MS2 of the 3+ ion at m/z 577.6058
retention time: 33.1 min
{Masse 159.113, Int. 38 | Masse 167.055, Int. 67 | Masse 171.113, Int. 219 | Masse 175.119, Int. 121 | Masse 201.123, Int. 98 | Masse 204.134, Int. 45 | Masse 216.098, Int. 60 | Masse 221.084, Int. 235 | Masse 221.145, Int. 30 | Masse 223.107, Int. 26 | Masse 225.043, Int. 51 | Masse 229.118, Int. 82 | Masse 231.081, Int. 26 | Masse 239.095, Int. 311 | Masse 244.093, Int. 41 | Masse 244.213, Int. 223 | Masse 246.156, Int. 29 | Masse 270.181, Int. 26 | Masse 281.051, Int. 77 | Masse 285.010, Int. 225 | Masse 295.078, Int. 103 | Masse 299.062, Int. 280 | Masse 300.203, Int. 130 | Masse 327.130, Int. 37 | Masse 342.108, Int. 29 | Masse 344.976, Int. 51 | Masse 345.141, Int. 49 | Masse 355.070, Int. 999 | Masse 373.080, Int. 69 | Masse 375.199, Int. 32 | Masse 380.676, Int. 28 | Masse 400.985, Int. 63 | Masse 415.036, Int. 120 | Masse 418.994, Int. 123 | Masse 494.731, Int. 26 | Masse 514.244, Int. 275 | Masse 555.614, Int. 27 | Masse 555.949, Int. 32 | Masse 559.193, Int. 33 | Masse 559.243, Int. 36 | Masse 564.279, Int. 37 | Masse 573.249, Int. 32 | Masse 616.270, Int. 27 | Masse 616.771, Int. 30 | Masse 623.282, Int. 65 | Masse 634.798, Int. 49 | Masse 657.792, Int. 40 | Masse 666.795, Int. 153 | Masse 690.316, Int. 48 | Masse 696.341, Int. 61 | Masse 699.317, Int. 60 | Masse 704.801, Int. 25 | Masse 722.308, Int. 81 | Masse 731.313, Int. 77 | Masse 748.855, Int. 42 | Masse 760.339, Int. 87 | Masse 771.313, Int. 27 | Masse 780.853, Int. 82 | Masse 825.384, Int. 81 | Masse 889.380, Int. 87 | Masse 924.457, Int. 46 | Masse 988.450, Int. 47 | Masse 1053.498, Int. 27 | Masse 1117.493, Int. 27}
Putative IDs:
1. AVVETNEVEHTM[Oxidation]AER: 0.99
Chemical formula: C70H115N21O28S | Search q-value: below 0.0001 | Protein: non-specific serine/threonine protein kinase (EHI_044470, B1N2G7) | Residues: 153-167 | Organism: Entamoeba histolytica
Fragment annotation:
{Masse 159.113, Int. 38 [?] | Masse 167.055, Int. 67 [?] | Masse 171.113, Int. 219 [b2] | Masse 175.119, Int. 121 [y1] | Masse 201.123, Int. 98 [?] | Masse 204.134, Int. 45 [?] | Masse 216.098, Int. 60 [?] | Masse 221.084, Int. 235 [?] | Masse 221.145, Int. 30 [?] | Masse 223.107, Int. 26 [?] | Masse 225.043, Int. 51 [?] | Masse 229.118, Int. 82 [?] | Masse 231.081, Int. 26 [?] | Masse 239.095, Int. 311 [?] | Masse 244.093, Int. 41 [?] | Masse 244.213, Int. 223 [?] | Masse 246.156, Int. 29 [?] | Masse 270.181, Int. 26 [b3] | Masse 281.051, Int. 77 [?] | Masse 285.010, Int. 225 [?] | Masse 295.078, Int. 103 [?] | Masse 299.062, Int. 280 [?] | Masse 300.203, Int. 130 [?] | Masse 327.130, Int. 37 [internal ETN-H2O] | Masse 342.108, Int. 29 [?] | Masse 344.976, Int. 51 [?] | Masse 345.141, Int. 49 [internal ETN] | Masse 355.070, Int. 999 [?] | Masse 373.080, Int. 69 [?] | Masse 375.199, Int. 32 [y3] | Masse 380.676, Int. 28 [y6^2+] | Masse 400.985, Int. 63 [?] | Masse 415.036, Int. 120 [?] | Masse 418.994, Int. 123 [?] | Masse 494.731, Int. 26 [y8^2+] | Masse 514.244, Int. 275 [?] | Masse 555.614, Int. 27 [?] | Masse 555.949, Int. 32 [?] | Masse 559.193, Int. 33 [?] | Masse 559.243, Int. 36 [y9^2+] | Masse 564.279, Int. 37 [?] | Masse 573.249, Int. 32 [?] | Masse 616.270, Int. 27 [y10^2+] | Masse 616.771, Int. 30 [y10^2+ M+1] | Masse 623.282, Int. 65 [y5] | Masse 634.798, Int. 49 [y11-CH4SO^2+] | Masse 657.792, Int. 40 [y11-H2O^2+] | Masse 666.795, Int. 153 [y11^2+] | Masse 690.316, Int. 48 [?] | Masse 696.341, Int. 61 [y6-CH4SO] | Masse 699.317, Int. 60 [y12-CH4SO^2+] | Masse 704.801, Int. 25 [?] | Masse 722.308, Int. 81 [y12-H2O^2+] | Masse 731.313, Int. 77 [y12^2+] | Masse 748.855, Int. 42 [y13-CH4SO^2+] | Masse 760.339, Int. 87 [y6] | Masse 771.313, Int. 27 [?] | Masse 780.853, Int. 82 [y13^2+] | Masse 825.384, Int. 81 [y7-CH4SO] | Masse 889.380, Int. 87 [y7] | Masse 924.457, Int. 46 [y8-CH4SO] | Masse 988.450, Int. 47 [y8] | Masse 1053.498, Int. 27 [y9-CH4SO] | Masse 1117.493, Int. 27 [y9]}

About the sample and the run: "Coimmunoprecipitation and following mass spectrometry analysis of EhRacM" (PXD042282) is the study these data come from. Organism of origin: Entamoeba histolytica HM-1:IMSS. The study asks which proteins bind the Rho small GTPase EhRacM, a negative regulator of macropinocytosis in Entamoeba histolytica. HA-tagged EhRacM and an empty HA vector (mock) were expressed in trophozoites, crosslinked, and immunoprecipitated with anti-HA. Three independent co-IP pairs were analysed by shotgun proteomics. Recorded for this sample: strain: HM-1:IMSS; material: trophozoites; genotype: empty vector (pEhEx-HA mock); treatment: DSP crosslinking; medium: BIS medium; extract: anti-HA co-immunoprecipitation eluate. The peptides come from proteins digested with trypsin. The experiment used Orbitrap Fusion Lumos as its mass spectrometer.